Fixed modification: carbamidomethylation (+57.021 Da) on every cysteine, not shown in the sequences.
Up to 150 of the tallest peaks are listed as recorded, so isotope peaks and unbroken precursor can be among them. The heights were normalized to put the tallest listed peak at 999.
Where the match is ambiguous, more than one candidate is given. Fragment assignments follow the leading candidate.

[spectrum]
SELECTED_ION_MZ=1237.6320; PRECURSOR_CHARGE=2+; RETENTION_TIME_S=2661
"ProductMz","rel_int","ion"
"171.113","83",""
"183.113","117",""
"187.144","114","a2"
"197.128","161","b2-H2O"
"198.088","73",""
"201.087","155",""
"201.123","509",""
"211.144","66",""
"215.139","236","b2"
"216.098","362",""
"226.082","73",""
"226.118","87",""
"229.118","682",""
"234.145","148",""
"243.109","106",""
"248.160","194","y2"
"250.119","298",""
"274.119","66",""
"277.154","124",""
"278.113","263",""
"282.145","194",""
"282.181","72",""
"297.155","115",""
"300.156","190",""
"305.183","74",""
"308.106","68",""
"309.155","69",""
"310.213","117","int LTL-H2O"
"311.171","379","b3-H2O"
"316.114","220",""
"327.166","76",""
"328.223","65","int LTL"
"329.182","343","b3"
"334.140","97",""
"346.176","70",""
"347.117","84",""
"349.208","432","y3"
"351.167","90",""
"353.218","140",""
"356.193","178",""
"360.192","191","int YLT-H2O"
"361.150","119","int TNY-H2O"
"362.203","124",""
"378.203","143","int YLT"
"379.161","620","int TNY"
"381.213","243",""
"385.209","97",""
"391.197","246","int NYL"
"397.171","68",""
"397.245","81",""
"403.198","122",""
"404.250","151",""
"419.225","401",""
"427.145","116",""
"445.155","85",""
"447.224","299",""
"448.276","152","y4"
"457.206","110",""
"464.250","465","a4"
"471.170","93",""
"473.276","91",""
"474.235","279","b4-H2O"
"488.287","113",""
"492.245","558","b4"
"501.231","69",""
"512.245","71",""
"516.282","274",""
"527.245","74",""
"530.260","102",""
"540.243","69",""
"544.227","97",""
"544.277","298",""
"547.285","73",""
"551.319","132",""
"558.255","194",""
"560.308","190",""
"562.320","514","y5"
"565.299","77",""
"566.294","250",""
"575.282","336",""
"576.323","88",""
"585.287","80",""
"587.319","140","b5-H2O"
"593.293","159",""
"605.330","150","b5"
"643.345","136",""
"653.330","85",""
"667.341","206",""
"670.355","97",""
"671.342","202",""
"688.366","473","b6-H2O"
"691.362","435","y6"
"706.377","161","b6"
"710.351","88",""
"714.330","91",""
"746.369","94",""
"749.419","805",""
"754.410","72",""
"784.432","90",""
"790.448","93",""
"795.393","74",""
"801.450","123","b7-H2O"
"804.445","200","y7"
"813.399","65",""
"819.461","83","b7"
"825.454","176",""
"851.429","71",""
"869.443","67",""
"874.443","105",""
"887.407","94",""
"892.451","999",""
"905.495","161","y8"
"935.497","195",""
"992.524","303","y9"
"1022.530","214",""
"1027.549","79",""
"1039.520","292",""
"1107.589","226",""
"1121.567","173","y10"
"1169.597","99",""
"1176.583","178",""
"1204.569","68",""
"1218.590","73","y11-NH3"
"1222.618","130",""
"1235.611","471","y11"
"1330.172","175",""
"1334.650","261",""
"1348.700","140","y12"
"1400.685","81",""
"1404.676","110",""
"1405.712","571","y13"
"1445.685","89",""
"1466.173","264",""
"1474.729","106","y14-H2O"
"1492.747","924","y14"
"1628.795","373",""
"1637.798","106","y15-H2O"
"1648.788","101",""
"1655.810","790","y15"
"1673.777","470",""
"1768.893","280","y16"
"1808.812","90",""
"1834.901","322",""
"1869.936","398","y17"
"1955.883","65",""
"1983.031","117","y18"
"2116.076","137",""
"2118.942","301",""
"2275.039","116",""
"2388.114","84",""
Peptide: ITNYLTLYSGINESTLENVTTK
Estimated confidence: 99%
Lower-ranked matches: none found
Mods: none; Theoretical neutral mass: 2473.2588 Da; Explained intensity: 39%; Protein: Exoribonuclease, putative (PF3D7_1337300, A0A5K1K8K9); Organism: Plasmodium falciparum; Precursor neutral mass: 2473.249 Da; Residues the ladder does not order: I1-T2, T21-K22

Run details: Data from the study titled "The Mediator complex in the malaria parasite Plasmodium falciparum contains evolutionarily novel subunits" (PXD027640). The sample was prepared from Plasmodium falciparum 3D7. The study asks whether Plasmodium falciparum has a Mediator complex. It identifies interaction partners of the conserved Mediator subunit PfMed31 by co-immunoprecipitation of HA-tagged PfMed31 from parasites, followed by mass spectrometry. Only one pull-down run is deposited. Recorded for this sample: strain: 3D7; genotype: PfMed31 HA-tagged; treatment: bait: PfMed31-HA. Proteins were proteolysed with trypsin. Analysis was carried out on Q Exactive.